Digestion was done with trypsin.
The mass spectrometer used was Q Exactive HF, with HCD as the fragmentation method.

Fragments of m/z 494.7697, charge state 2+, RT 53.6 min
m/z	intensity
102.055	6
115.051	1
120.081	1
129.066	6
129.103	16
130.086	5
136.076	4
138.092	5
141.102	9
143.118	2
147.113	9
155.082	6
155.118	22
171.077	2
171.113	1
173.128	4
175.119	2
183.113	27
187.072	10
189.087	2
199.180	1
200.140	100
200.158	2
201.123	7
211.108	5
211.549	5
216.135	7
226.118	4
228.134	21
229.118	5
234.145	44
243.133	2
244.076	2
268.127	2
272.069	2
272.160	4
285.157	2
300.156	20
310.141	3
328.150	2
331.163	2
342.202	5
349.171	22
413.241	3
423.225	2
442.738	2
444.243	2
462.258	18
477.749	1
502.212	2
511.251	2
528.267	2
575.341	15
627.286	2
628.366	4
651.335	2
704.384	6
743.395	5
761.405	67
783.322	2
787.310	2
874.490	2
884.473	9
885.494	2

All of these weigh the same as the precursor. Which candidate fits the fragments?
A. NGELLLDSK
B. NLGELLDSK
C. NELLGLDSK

B, i.e. NLGELLDSK. Tally of matched b and y ions: 6 for A, 10 for B and 5 for C.

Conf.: almost certain
Fragment assignments:
- immonium E, 102.055
- y1-H2O, 129.103
- y1-NH3, 130.086
- int. LG-CO, 143.118
- y1, 147.113
- int. LG, 171.113
- int. GE, 187.072
- a2, 200.140
- int. LD-CO, 201.123
- b2-NH3, 211.108
- y2-H2O, 216.135
- b2, 228.134
- int. LD, 229.118
- y2, 234.145
- int. EL, 243.133
- b3-NH3, 268.127
- b3, 285.157
- int. LGE, 300.156
- y3-H2O, 331.163
- int. LLD, 342.202
- y3, 349.171
- int. LGEL, 413.241
- y4-H2O, 444.243
- y4, 462.258
- y5, 575.341
- y6, 704.384
- y7-H2O, 743.395
- y7, 761.405
- y8, 874.490